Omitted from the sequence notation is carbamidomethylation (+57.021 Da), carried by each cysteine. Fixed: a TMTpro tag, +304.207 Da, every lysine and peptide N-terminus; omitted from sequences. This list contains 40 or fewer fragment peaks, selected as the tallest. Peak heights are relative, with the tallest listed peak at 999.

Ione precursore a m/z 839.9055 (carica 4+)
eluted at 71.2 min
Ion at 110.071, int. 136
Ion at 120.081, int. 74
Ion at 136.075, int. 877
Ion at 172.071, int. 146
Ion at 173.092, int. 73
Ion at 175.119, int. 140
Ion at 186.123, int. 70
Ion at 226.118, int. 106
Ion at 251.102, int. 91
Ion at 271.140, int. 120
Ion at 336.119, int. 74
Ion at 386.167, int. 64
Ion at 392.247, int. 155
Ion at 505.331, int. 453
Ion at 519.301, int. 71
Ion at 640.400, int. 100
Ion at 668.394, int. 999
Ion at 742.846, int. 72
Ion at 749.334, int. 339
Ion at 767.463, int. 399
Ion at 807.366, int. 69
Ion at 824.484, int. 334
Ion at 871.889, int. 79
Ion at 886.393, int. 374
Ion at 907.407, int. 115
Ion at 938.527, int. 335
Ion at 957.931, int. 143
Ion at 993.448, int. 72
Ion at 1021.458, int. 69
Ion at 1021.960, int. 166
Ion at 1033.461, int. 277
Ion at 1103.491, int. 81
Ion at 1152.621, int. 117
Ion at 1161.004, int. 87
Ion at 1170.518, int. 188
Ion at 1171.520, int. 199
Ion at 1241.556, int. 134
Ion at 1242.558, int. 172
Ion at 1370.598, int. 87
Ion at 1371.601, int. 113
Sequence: SIYVGNVDYGATAEELEAHFHGCGSVNR
Certainty: 99%
Calculated mass: 3355.5852 Da
Precursor mass error: +2.3 ppm
Share of listed intensity explained: 86%
Labelled peaks: 668.394 b3; 136.075 immonium Y; 505.331 b2; 767.463 b4; 886.393 y8; 749.334 y7; 938.527 b6; 824.484 b5; 1033.461 y9; 1171.520 y10 isotope; 1170.518 y10; 1242.558 y11 isotope; 1021.960 y19²⁺ isotope; 392.247 b1; 172.071 internal GN; 175.119 y1; 110.071 immonium H; 1241.556 y11; 271.140 internal VGN; 1152.621 b8; 1371.601 y12 isotope; 640.400 a3; 1370.598 y12; 120.081 immonium F; 336.119 internal DYG; 173.092 internal AT; 1021.458 y19²⁺; 386.167 internal GNVD

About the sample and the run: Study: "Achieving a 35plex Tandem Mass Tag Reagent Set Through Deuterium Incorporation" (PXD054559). The sample derives from Homo sapiens. Recorded for this sample: material: cells. Proteolysis: trypsin. Ions fragmented via HCD.